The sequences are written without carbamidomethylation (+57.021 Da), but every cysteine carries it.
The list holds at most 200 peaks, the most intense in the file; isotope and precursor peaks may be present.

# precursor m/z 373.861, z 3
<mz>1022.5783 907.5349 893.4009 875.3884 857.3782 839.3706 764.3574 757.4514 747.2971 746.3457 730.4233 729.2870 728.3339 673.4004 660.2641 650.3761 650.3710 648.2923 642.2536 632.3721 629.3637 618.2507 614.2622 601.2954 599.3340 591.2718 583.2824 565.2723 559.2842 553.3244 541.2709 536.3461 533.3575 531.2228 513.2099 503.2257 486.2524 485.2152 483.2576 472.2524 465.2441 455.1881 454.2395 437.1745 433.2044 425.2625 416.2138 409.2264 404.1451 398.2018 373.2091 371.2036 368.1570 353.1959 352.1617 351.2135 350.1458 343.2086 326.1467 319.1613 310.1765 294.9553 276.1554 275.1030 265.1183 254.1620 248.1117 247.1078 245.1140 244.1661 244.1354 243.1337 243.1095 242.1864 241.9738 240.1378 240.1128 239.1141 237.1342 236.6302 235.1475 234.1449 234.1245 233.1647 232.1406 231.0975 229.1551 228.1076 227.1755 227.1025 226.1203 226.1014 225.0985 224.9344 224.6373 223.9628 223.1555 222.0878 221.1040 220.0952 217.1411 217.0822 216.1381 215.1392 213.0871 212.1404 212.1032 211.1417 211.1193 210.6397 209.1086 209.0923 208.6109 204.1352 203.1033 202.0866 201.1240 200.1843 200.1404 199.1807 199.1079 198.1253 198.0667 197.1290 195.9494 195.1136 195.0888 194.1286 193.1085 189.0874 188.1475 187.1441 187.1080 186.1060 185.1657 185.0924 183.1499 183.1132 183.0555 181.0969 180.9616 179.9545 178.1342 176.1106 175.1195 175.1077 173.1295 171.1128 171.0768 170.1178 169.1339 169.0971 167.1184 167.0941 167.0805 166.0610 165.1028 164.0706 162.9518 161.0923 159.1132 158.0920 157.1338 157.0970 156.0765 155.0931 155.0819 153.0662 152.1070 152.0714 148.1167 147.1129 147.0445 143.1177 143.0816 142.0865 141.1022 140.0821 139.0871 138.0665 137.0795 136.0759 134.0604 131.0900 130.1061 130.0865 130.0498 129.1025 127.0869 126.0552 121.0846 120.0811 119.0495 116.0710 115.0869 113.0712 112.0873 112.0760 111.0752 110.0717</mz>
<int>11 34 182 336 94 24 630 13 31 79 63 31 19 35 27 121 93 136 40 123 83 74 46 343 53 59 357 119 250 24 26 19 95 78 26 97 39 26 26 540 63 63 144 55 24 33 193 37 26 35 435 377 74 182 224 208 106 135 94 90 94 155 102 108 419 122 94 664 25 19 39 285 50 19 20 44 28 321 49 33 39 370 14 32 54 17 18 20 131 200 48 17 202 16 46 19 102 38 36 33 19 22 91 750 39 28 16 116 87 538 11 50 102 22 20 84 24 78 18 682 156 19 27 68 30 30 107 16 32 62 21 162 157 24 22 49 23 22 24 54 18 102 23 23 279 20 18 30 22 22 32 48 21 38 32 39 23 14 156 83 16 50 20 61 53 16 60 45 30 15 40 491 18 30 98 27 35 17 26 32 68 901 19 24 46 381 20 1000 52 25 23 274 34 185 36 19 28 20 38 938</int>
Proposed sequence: ILEYETHSK (secure, 99%)
PTMs: none; Monoisotopic mass: 1118.5608 Da; Intensity explained: 41%; Bond coverage: 7 of 8; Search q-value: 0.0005; Order taken from the database: none
What each peak is:
129.1025 → y1-H2O+
110.0717 → Imm-H
136.0759 → Imm-Y
199.1807 → a2+
764.3574 → y6+
472.2524 → y4+
147.1129 → y1+
130.0865 → y1-NH3+
371.2036 → y3+
234.1449 → y2+
583.2824 → y5-H2O+
601.2954 → y5+
875.3884 → y7-H2O+
893.4009 → y7+
353.1959 → y3-H2O+
454.2395 → y4-H2O+
227.1755 → b2+
350.1458 → int. ETH-H2O
326.1467 → int. THS
746.3457 → y6-H2O+
200.1843 → a2+ iso1
531.2228 → int. YETH
368.1570 → int. ETH
137.0795 → Imm-Y iso1
455.1881 → int. ETHS
130.1061 → y1-H2O+ iso1
148.1167 → y1+ iso1
235.1475 → y2+ iso1
111.0752 → Imm-H iso1
236.6302 → y4++
131.0900 → y1-NH3+ iso1
186.1060 → y3++

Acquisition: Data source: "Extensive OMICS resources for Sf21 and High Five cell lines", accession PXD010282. Organisms in this study: Spodoptera frugiperda and Trichoplusia ni. Recorded for this sample: strain: Sf21; material: cells; extract: tryptic peptides, high pH reversed-phase prefractionated; method: MaxQuant Andromeda peak list, HCD FTMS. The sample was digested using trypsin. Note that fragments of known charge are reported as if singly charged.